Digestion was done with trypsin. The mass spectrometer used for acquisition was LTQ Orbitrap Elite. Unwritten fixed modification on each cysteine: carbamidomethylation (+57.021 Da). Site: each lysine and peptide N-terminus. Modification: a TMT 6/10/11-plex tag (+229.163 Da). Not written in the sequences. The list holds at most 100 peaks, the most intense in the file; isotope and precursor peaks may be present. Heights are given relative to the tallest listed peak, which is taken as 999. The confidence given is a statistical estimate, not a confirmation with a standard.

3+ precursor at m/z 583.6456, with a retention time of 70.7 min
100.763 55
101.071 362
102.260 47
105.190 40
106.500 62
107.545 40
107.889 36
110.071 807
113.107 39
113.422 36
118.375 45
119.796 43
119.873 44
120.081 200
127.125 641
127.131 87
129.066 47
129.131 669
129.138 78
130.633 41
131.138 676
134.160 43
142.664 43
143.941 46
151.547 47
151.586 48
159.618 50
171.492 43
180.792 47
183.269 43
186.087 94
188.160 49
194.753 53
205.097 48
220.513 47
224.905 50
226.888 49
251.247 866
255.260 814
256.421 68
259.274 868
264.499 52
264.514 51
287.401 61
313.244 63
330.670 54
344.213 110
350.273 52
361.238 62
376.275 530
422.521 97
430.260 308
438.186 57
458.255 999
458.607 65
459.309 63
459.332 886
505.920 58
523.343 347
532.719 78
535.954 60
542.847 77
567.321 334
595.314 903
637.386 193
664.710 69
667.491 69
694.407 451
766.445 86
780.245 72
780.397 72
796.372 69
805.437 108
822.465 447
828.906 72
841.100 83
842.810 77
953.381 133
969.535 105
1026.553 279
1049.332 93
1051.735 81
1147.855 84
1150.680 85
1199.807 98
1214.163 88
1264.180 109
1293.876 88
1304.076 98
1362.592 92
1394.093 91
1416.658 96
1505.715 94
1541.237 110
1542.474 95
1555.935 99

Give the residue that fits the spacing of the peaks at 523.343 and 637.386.
The interval measures 114.043 and matches asparagine (N), residue mass 114.043.

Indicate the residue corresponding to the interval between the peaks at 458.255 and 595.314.
A difference of 137.059 is observed; it matches histidine (H), residue mass 137.059.

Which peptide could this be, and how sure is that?
NNHQGFGAGNFK
Estimated confidence: 0.99
Lower-ranked matches: none in contention

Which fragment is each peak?
101.07 [immonium Q], 110.07 [immonium H], 120.08 [immonium F], 127.13 [reporter], 127.13 [reporter], 129.07 [int(GA)], 129.13 [reporter], 129.14 [reporter], 131.14 [reporter], 186.09 [int(QG)], 205.10 [int(GF)], 344.21 [b1], 376.28 [y1], 430.26 [a2], 458.26 [b2], 523.34 [y2], 567.32 [a3], 595.31 [b3], 637.39 [y3], 694.41 [y4], 780.40 [b5], 805.44 [y6-NH3], 822.47 [y6], 969.54 [y7], 1026.55 [y8]

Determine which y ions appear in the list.
y1, y2, y3, y4, y6, y7 and y8.